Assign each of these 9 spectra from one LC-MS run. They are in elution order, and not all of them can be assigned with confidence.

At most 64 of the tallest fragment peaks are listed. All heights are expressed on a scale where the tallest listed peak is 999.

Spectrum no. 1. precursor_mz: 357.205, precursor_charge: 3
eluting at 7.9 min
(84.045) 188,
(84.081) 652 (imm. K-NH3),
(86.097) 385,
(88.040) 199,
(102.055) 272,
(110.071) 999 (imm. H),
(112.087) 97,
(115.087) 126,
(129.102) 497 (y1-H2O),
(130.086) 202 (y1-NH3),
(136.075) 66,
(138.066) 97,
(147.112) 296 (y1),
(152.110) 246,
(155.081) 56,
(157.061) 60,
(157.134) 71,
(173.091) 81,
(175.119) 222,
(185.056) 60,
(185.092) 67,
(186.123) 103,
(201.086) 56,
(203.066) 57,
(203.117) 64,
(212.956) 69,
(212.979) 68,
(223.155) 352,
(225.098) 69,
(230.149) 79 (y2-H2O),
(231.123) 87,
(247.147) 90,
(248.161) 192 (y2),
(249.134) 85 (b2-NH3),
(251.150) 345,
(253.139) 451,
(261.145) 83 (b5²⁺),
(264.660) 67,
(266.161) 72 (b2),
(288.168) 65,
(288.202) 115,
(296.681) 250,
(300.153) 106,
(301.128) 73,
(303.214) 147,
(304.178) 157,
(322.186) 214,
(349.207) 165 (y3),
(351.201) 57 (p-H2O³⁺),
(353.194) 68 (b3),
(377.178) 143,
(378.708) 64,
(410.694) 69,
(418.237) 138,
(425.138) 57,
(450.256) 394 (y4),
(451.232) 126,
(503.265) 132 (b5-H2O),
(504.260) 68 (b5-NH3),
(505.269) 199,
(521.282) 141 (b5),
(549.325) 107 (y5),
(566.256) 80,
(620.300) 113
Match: KHSPAVTTTK
Est. probability: 99%

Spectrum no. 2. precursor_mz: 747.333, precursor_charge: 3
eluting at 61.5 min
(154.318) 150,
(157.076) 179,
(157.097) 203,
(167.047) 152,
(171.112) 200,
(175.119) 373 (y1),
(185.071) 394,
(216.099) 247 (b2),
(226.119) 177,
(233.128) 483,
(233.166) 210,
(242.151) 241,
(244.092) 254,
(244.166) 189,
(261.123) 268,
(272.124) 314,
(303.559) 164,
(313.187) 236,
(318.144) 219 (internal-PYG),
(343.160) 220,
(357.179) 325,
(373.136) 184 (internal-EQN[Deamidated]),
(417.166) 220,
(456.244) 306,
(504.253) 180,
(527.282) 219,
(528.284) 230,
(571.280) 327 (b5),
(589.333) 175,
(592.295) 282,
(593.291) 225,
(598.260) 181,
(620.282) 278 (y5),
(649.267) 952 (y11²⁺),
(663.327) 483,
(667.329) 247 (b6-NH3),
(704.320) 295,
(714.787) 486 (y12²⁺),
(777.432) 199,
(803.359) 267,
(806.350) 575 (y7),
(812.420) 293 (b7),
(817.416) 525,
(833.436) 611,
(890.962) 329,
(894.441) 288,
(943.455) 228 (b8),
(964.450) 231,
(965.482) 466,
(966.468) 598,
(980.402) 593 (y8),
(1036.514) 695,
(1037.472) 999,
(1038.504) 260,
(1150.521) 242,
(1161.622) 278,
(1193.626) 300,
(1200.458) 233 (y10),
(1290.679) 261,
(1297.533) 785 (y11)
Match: NTQNLLQMPYGC[Propionamide]GEQN[Deamidated]MAR
Est. probability: 65%
Next best: NTQNLLQMPYGC[Propionamide]GEQ[Deamidated]NMAR, 35%

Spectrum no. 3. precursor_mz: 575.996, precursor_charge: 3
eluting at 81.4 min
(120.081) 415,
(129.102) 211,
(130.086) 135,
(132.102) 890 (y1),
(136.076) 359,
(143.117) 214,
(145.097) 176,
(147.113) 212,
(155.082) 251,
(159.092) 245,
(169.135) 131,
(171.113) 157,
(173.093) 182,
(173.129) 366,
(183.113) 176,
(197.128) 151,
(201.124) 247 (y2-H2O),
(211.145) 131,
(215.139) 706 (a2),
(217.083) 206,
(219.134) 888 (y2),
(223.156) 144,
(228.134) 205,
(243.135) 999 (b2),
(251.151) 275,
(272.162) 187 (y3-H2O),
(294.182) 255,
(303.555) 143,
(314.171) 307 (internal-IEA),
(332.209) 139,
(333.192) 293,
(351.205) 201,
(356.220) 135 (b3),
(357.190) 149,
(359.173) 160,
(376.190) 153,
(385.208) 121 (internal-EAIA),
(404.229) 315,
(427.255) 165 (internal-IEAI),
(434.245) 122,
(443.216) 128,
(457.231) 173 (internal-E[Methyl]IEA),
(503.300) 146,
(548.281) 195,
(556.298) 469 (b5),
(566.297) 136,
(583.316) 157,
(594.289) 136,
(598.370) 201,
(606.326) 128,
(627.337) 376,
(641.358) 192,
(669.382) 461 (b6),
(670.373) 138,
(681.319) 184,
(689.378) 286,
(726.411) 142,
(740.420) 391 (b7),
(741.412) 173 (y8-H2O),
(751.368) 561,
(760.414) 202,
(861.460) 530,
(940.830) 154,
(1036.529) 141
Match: VE[Methyl]IEAIAVQGPLTTASL
Est. probability: 40%

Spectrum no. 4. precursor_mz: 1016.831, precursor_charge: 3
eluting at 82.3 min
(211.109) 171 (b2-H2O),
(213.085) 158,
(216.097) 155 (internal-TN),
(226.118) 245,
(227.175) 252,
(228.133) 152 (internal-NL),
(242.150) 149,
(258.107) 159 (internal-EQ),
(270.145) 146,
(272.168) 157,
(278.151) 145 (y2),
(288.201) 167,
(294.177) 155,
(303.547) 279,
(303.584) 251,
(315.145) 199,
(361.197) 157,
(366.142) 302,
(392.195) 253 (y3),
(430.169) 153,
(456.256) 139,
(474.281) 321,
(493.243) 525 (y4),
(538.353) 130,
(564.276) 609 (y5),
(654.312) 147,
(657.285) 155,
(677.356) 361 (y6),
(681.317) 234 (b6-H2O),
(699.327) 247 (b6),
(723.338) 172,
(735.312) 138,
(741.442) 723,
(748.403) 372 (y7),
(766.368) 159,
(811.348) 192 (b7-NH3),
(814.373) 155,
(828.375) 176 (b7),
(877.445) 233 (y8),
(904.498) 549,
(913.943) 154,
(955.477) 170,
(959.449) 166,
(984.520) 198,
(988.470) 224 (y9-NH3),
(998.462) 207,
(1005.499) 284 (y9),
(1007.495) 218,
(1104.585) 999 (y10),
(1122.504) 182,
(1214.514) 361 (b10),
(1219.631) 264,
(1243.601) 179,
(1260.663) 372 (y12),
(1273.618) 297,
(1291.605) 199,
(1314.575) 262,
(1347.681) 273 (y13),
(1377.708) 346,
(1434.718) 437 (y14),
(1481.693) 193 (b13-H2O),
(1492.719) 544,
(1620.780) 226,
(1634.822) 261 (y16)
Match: EVENNLEEEQVVSLSSGVVQEALATNMK with an M+2 precursor
Est. probability: 90%
Next best: EVENNLEEEQ[Deamidated]VVSLSSGVVQEALATNMK with an M+1 precursor, 10%

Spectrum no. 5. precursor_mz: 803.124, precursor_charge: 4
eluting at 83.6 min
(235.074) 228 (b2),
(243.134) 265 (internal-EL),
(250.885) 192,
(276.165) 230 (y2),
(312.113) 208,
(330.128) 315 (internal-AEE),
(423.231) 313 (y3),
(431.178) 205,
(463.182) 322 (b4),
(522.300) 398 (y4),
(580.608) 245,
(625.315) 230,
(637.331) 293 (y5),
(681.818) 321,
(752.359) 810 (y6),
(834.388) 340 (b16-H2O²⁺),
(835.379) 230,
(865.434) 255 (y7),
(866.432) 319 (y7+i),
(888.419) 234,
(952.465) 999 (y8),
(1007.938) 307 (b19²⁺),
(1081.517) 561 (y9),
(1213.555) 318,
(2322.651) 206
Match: M[Oxidation]SLDPADLTHDTTGLTAEELESLDDVFTR with an M+1 precursor
Est. probability: 90%

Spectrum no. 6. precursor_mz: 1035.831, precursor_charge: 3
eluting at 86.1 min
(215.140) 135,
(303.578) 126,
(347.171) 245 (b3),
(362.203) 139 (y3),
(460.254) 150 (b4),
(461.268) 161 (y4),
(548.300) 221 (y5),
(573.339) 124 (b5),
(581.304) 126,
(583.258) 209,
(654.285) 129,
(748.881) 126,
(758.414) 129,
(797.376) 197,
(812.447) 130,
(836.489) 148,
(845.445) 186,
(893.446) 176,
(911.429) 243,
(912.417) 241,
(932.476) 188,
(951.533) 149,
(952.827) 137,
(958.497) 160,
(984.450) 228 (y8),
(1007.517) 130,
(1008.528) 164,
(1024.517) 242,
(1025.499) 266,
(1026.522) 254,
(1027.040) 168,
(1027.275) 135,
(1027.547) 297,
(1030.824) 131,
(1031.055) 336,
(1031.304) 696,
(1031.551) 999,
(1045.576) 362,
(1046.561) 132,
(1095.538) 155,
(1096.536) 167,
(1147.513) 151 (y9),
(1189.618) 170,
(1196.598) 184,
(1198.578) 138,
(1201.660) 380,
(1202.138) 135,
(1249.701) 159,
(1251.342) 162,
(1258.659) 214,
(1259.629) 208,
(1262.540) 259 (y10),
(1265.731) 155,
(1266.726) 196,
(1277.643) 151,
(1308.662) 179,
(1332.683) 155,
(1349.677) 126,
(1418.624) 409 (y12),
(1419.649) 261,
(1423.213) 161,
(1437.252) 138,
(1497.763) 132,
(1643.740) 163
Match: AFQILSSTFVDFTDIGVDYC[Propionamide]DFSVQSK with an M+2 precursor
Est. probability: 90%

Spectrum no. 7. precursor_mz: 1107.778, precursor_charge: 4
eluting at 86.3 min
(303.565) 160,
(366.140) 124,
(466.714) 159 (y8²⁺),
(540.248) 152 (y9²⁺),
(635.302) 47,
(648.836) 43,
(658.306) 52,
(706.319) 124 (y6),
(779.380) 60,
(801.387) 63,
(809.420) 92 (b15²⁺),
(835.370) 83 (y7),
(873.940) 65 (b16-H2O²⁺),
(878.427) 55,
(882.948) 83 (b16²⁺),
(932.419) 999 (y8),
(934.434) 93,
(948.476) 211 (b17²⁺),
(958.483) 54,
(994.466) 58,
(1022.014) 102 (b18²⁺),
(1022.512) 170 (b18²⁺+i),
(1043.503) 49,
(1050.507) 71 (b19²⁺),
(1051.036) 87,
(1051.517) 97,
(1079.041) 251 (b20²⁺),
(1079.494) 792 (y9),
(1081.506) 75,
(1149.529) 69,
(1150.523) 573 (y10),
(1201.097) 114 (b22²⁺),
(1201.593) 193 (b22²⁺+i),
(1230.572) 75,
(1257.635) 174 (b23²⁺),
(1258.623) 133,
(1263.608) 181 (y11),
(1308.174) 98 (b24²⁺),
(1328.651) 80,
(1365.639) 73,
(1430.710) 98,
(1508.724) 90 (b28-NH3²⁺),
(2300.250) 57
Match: IKPAWVQADHGAELTFMFGGPFLTDESSMLAFPEATEEEK with an M+1 precursor
Est. probability: 90%

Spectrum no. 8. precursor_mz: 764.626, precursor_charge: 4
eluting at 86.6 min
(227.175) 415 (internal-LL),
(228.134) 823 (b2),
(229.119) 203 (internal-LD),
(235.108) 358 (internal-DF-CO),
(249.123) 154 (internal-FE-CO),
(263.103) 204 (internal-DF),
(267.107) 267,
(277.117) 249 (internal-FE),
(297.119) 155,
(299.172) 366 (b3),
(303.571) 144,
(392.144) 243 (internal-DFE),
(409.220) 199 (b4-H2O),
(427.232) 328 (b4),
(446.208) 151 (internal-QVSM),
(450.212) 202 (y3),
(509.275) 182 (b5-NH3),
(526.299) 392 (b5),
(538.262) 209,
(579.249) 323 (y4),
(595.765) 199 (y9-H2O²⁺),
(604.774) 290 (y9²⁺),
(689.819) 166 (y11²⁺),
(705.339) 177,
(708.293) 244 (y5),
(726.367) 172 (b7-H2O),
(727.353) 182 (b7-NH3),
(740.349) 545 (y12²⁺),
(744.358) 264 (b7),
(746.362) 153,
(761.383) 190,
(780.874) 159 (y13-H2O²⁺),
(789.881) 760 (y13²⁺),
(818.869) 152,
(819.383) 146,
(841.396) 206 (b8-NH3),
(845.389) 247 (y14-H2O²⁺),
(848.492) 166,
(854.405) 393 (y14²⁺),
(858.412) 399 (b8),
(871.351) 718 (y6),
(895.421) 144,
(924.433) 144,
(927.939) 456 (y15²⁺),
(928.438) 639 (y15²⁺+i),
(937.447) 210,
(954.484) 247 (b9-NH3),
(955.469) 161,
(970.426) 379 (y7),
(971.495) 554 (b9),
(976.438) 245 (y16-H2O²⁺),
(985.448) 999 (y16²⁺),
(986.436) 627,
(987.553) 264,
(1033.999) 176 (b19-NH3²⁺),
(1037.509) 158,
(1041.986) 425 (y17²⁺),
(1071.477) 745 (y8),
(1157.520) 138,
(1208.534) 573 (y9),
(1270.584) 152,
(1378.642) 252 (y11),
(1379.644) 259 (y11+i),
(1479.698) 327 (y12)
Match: NLAQVSMNLLDFEVTGLHTVYEETC[Propionamide]R with an M+2 precursor
Est. probability: 99%

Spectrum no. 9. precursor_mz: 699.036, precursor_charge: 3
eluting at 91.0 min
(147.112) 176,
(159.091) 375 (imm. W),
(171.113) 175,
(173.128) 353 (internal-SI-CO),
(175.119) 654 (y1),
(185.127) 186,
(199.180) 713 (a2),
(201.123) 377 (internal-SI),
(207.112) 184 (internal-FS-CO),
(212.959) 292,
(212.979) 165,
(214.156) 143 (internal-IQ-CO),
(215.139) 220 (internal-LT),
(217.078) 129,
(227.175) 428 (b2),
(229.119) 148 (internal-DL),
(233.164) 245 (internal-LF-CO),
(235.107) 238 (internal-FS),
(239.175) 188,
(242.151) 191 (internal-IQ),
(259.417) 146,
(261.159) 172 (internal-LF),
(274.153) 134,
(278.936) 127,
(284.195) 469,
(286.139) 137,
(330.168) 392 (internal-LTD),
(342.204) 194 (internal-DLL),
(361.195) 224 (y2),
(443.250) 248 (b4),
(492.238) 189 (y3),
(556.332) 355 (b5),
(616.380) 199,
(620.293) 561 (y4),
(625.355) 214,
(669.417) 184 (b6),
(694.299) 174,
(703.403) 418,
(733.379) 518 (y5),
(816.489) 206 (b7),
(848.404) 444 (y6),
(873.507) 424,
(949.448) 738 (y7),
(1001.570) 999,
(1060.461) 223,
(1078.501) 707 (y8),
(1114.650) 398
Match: LLTDLLFSIETDIQMWR with an M+1 precursor
Est. probability: 99%

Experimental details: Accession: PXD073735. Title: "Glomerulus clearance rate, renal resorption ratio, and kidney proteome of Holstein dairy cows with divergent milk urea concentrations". Origin (species): Bos taurus. Sample conditions: strain: German Holstein; material: kidney cortex and medulla; medium: total mixed ration, 15% crude protein. Digest: trypsin. Spectrometer: Q Exactive HF.